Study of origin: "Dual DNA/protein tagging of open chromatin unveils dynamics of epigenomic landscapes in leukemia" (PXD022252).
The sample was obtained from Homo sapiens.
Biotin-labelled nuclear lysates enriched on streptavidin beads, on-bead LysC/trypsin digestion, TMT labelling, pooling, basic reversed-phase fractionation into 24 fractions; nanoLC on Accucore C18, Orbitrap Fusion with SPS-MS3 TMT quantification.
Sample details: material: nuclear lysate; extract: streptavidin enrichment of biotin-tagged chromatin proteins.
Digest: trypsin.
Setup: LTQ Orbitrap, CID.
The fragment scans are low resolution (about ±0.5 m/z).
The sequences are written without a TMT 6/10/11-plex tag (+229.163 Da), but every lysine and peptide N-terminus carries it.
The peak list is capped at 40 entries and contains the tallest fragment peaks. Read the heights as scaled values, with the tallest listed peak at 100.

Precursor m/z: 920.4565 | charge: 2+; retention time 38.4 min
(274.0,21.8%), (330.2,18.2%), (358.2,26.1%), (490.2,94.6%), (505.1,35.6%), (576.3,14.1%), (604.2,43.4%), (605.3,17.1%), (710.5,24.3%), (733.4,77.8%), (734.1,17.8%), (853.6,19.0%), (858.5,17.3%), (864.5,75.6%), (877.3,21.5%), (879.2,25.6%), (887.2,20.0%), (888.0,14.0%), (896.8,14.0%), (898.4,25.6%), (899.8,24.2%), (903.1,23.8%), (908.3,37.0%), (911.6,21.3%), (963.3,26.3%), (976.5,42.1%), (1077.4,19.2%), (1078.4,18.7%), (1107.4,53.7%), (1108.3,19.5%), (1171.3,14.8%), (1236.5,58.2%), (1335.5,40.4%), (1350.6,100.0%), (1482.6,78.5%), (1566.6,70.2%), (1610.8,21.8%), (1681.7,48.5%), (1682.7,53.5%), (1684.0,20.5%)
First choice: QFVEMVNGTDSEVR, probability 99%
PTMs: only the fixed ones; Theoretical neutral mass: 1838.9036 Da; Mass error: -2.8 ppm; Intensity explained: 68%; Cleavages seen: 9 of 13; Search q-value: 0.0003; Taxon: Homo sapiens; Measured neutral mass: 1838.898 Da; Order taken from the database: G8-D10, S11-E12, V13-R14
Fragment assignments:
ion	m/z
y2	274.0
a1	330.2
b1	358.2
y4	490.2
b2	505.1
a3	576.3
b3	604.2
b4	733.4
b5	864.5
y8	877.3
parent-18^2	911.6
b6	963.3
y9	976.5
b7	1077.4
y10	1107.4
y10+i	1108.3
y11	1236.5
y12	1335.5
b10	1350.6
y13	1482.6
b12	1566.6